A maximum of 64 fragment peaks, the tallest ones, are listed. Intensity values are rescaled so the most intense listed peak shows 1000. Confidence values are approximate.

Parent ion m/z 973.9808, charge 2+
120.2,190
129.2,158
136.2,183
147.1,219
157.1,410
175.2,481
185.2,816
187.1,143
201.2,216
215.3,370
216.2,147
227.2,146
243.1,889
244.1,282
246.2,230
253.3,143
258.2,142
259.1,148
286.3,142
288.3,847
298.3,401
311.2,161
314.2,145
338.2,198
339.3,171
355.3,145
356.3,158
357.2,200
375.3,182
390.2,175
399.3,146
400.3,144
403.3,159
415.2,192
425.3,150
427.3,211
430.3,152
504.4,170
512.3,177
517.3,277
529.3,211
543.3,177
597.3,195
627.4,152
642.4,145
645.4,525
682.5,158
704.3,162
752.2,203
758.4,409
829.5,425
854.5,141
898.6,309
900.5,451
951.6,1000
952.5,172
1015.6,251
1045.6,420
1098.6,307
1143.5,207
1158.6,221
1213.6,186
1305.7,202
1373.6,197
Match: ALLEFDDQDAALQNDIR
Posterior probability: 0.90
PTMs: none
Chemical formula: C83H131N23O31
Backbone bonds with an ion: 14 of 16
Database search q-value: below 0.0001
Observed mass: 1945.947 Da
Stretches of unproven order: A1-L2
Ion assignments: y1 175.2 | y2 288.3 | y3 403.3 | y4 517.3 | y5 645.4 | y6 758.4 | y7 829.5 | y8 900.5 | y9 1015.6 | y10 1143.5 | y12 1373.6 | b2 185.2 | b3 298.3 | b4 427.3 | y5-H2O 627.4 | a2 157.1 | a4 399.3 | F immonium 120.2

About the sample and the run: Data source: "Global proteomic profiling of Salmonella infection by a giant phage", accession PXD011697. Recorded for this sample: organism: Salmonella enterica serovar Typhimurium; material: cells; medium: M9CA medium with glucose. The proteins underwent trypsin digestion. MS/MS acquired on Orbitrap Fusion Lumos. MS2 resolution: low (0.5 m/z tolerance).